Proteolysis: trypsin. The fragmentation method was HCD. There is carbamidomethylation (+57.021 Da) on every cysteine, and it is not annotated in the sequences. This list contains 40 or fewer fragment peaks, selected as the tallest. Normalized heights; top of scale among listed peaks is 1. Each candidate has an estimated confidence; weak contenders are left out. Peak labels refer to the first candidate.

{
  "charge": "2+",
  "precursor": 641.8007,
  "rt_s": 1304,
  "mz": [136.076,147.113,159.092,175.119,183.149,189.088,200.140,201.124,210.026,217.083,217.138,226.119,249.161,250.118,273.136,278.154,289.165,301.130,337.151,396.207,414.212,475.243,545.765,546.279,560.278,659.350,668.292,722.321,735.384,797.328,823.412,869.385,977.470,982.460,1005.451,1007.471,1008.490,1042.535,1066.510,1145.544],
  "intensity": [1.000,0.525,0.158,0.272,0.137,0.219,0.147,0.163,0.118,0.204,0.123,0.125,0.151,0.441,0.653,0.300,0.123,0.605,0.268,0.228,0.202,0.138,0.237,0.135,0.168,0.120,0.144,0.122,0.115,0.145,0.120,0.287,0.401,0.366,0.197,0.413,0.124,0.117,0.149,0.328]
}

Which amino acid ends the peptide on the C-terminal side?
That is lysine (K).

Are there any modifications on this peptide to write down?
The answer is no.

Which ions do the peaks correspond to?
* 147.11 = y1
* 278.15 = y2
* 722.32 = y6
* 869.39 = y7
* 982.46 = y8
* 1145.54 = y9
* 301.13 = b2
* 414.21 = b3
* 1005.45 = b8
* 396.21 = b3-H2O
* 273.14 = a2
* 189.09 = int TD-CO
* 217.08 = int TD
* 136.08 = Y immonium

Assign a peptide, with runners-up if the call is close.
HYIFNNTDMK
Posterior probability: 99%